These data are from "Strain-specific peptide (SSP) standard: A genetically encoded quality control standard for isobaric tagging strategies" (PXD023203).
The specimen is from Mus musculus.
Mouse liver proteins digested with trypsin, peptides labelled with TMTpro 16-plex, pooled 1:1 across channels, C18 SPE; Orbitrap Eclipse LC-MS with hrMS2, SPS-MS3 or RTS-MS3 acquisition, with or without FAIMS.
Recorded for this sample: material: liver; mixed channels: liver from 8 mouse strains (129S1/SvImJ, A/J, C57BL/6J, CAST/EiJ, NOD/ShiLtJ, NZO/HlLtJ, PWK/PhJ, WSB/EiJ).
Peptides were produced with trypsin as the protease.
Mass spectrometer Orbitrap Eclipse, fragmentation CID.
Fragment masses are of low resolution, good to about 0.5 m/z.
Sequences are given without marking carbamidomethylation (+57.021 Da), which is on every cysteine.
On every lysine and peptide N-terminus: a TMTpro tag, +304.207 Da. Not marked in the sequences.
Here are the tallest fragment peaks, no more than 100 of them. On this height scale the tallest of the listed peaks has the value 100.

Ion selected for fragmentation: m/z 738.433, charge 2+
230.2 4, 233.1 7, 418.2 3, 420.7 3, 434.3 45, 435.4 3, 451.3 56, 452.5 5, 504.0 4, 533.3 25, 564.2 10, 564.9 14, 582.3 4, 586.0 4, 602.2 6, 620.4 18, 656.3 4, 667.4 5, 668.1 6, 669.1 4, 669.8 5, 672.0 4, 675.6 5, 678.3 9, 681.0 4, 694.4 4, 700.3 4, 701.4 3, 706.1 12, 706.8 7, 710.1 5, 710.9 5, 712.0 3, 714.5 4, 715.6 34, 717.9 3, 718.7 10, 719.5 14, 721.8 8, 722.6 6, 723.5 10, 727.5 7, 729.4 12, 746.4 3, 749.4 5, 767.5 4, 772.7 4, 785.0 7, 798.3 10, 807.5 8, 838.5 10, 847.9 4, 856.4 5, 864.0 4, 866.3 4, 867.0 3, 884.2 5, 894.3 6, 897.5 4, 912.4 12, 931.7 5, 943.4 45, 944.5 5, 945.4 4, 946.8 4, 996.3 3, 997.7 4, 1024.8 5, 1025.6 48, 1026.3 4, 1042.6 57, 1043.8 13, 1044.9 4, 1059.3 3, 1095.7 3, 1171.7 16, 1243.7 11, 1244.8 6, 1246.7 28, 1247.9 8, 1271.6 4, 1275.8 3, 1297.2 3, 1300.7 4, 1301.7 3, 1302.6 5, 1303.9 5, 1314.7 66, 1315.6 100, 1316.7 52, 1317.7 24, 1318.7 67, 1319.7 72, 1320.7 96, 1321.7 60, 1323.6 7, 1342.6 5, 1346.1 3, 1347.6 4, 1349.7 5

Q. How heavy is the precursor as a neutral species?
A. The expression (m/z − 1.00728) × 2 evaluates to 1474.851 Da.

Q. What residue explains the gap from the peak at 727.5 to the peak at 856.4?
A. gap=128.9; residue=threonine (T) with formylation; residue mass=129.0

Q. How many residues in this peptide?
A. A total of 7 residues.

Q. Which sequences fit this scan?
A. EVST(fo)YIK
Conf.: 90%

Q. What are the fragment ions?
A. 434.3 b1, 435.4 b1 M+1, 451.3 y1, 533.3 b2, 620.4 b3, 727.5 y3, 729.4 parent-H2O++, 749.4 b4, 838.5 y4-H2O, 856.4 y4, 912.4 b5, 943.4 y5, 944.5 y5 M+1, 1025.6 b6, 1042.6 y6, 1043.8 y6 M+1

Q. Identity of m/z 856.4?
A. m/z 856.4 corresponds to y4, i.e. the last 4 residues (TYIK), charge 1+.

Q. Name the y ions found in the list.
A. y1, y3, y4, y5 and y6.

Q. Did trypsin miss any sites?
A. No missed cleavages.